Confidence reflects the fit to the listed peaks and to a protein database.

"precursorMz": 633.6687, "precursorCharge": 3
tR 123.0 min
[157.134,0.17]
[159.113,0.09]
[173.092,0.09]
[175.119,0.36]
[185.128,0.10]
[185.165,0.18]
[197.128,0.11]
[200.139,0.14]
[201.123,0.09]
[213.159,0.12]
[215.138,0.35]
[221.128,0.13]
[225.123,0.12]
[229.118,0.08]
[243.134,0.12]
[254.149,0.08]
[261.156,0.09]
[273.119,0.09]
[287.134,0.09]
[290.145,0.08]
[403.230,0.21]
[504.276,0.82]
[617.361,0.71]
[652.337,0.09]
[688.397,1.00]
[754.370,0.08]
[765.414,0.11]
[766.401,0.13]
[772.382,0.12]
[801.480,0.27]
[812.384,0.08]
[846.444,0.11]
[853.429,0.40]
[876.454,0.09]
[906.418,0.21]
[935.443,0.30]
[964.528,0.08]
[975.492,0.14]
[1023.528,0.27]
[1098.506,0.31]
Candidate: ATNIDKEYYLAITLDR (high)
Chemical formula: C85H135N21O28
Intensity explained: 66%
Bonds covered: 11 of 15
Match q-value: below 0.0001
From protein: Succinate--CoA ligase [ADP-forming] subunit beta (sucC, O67546)
Protein's organism: Aquifex aeolicus
Order taken from the database: A1-T2, I4-E7
Assignments:
y1 175.119
y2 290.145
y3 403.230
y4 504.276
y5 617.361
y6 688.397
y7 801.480
b2 173.092
b3 287.134
b7 772.382
b8 935.443
b9 1098.506
y2-NH3 273.119
b7-H2O 754.370
int LA-CO 157.134
int LA 185.128
int IT-H2O 197.128
int ID-CO 201.123
int IT 215.138
int ID 229.118

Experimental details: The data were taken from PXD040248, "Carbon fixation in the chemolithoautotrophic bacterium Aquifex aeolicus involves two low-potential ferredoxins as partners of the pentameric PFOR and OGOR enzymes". The sample was prepared from Aquifex aeolicus. The proteins had been digested by trypsin. Peptides were fragmented with HCD and the spectra were recorded on Q Exactive.